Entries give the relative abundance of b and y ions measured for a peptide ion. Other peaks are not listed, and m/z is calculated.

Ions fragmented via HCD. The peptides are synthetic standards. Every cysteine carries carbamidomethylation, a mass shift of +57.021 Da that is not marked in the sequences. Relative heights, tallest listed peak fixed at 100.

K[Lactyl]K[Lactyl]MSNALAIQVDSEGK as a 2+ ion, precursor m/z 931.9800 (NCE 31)
147.11 20 y1
204.13 32 y2
333.18 11 y3
401.24 100 b2
420.21 32 y4
532.28 43 b3
535.24 43 y5
619.31 20 b4
634.30 46 y6
722.38 2 b12^2
733.35 6 b5
762.36 62 y7
804.39 12 b6
875.45 39 y8
917.48 14 b7
946.48 55 y9
988.51 13 b8
1059.57 47 y10
1101.60 3 b9
1130.61 25 y11
1244.65 13 y12
1331.68 45 y13
1462.72 54 y14

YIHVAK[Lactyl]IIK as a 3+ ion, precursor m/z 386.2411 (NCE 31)
147.11 63 y1
187.14 4 y3^2
207.61 1 b3^2
260.20 42 y2
277.15 2 b2
287.20 2 y4^2
292.66 1 b5^2
322.72 2 y5^2
373.28 15 y3
392.72 11 b6^2
414.21 36 b3
440.78 100 y7^2
497.33 38 y8^2
513.28 18 b4
573.40 24 y4
584.32 27 b5
644.43 36 y5
743.50 47 y6
784.44 13 b6
880.56 3 y7
897.52 4 b7

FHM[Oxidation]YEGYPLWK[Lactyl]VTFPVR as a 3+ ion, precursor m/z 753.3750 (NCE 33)
175.12 37 y1
186.12 5 y3^2
285.13 12 b2
371.24 32 y3
518.31 39 y4
619.36 81 y5
718.42 100 y6
724.28 11 b5
781.30 15 b6
918.54 56 y7
944.36 56 b7
1104.62 57 y8
1154.50 16 b9
1217.70 6 y9
1314.76 7 y10
1340.58 11 b10

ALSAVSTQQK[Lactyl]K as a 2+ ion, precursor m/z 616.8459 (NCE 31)
147.11 12 y1
185.13 59 b2
272.16 25 b3
343.20 13 b4
347.23 20 y2
352.70 3 y5^2
396.22 4 y6^2
442.27 6 b5
445.75 3 y7^2
475.29 8 y3
524.79 1 y9^2
529.30 1 b6
603.35 14 y4
704.39 18 y5
791.43 100 y6
886.46 3 b9
890.49 46 y7
961.53 17 y8
1048.56 55 y9
1086.58 1 b10

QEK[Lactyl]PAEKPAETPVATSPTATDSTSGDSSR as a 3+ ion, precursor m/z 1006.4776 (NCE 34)
175.12 38 y1
258.11 17 b2
349.18 42 y3
458.22 47 b3
521.23 12 y5
608.26 10 y6
641.28 17 y13^2
796.34 55 y8
825.42 15 b15^2
911.37 22 y9
1012.42 24 y10
1083.45 19 y11
1184.50 12 y12
1281.56 100 y13
1368.59 23 y14
1469.64 28 y15
1540.67 10 y16

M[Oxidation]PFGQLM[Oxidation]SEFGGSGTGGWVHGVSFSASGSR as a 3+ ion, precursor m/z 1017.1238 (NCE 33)
175.12 38 y1
245.10 12 b2
319.17 6 y3
392.16 15 b3
546.27 40 y11^2
564.27 11 y6
595.80 14 y12^2
711.34 12 y7
717.35 9 y14^2
745.86 7 y15^2
798.37 48 y8
868.41 6 y18^2
896.92 7 y19^2
897.44 20 y9
925.43 24 y20^2
954.46 100 y10
998.97 23 y21^2
1063.49 9 y22^2
1091.52 87 y11
1107.00 27 y23^2
1180.52 11 y24^2
1190.59 65 y12
1237.06 8 y25^2
1329.60 8 y27^2
1490.71 15 y15
1648.78 7 y17

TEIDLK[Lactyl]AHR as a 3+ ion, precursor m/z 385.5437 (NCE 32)
156.59 1 y2^2
175.12 100 y1
231.10 37 b2
292.17 7 y4^2
312.18 18 y2
348.71 28 y5^2
383.21 42 y3
386.71 4 b6^2
406.22 22 y6^2
462.77 24 y7^2
527.29 8 y8^2
572.29 3 b5
583.33 24 y4
696.42 20 y5
811.44 23 y6

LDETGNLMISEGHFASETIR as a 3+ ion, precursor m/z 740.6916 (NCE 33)
175.12 18 y1
229.12 58 b2
288.20 5 y2
358.16 14 b3
389.25 12 y3
459.21 4 b4
480.75 11 y8^2
509.26 11 y9^2
516.23 1 b5
518.29 4 y4
573.78 5 y10^2
605.33 17 y5
617.30 34 y11^2
630.27 9 b6
673.84 31 y12^2
676.36 37 y6
739.36 36 y13^2
743.36 3 b7
795.90 16 y14^2
823.43 49 y7
852.92 6 y15^2
874.40 2 b8
881.43 18 y16^2
931.96 11 y17^2
960.49 23 y8
987.48 5 b9
996.48 7 y18^2
1017.51 49 y9
1053.99 6 y19^2
1146.55 26 y10
1233.59 100 y11
1346.67 49 y12
1477.71 25 y13
1590.79 4 y14

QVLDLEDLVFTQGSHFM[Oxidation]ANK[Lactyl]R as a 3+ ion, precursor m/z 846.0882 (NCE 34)
175.12 31 y1
228.13 100 b2
341.22 68 b3
375.24 8 y2
456.25 10 b4
489.28 11 y3
496.24 11 y7^2
539.76 3 y8^2
560.32 24 y4
568.27 15 y9^2
632.30 4 y10^2
682.82 20 y11^2
707.35 16 y5
756.36 43 y12^2
805.89 20 y13^2
813.40 6 b7
854.42 24 y6
862.43 17 y14^2
919.95 12 y15^2
984.47 6 y16^2
991.48 20 y7
1025.55 5 b9
1041.01 5 y17^2
1078.51 10 y8
1098.52 12 y18^2
1135.53 43 y9
1155.07 9 y19^2
1263.59 19 y10
1364.64 36 y11
1511.71 32 y12
1610.77 9 y13

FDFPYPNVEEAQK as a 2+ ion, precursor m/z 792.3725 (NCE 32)
147.11 17 y1
263.10 59 b2
275.17 4 y2
346.21 7 y3
409.21 2 y7^2
410.17 12 b3
457.73 19 y8^2
475.25 9 y4
507.22 10 b4
539.26 18 y9^2
587.79 8 y10^2
604.29 15 y5
661.32 15 y11^2
670.29 2 b5
703.36 11 y6
817.41 10 y7
881.38 1 b7
914.46 100 y8
980.45 1 b8
1077.52 17 y9
1109.49 1 b9
1174.57 41 y10
1309.57 1 b11
1321.64 2 y11
1436.67 3 y12

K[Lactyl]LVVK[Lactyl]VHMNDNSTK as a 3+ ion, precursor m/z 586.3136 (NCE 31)
147.11 54 y1
225.12 1 y4^2
248.16 8 y2
314.21 68 b2
335.19 3 y3
413.28 21 b3
449.24 19 y4
473.71 14 y8^2
474.80 3 b7^2
512.34 5 b4
523.24 18 y9^2
564.26 4 y5
623.30 42 y10^2
672.83 49 y11^2
712.46 1 b5
722.37 100 y12^2
778.91 23 y13^2
809.35 29 y7
946.40 43 y8
1045.47 12 y9
1245.59 3 y10
1344.66 1 y11

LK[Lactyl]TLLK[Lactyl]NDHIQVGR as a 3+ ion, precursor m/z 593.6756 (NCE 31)
175.12 100 y1
208.13 2 b3^2
232.14 13 y2
314.21 31 b2
331.21 9 y3
355.21 5 y6^2
412.72 2 y7^2
415.26 7 b3
459.27 16 y4
469.74 1 y8^2
528.34 2 b4
569.80 16 y9^2
572.35 7 y5
604.34 1 b9^2
626.34 17 y10^2
641.42 6 b5
682.89 7 y11^2
709.41 9 y6
724.91 10 b11^2
733.41 41 y12^2
824.44 15 y7
833.47 6 y13^2
938.48 6 y8
1138.60 4 y9
1207.67 1 b9
1251.68 2 y10
1320.75 1 b10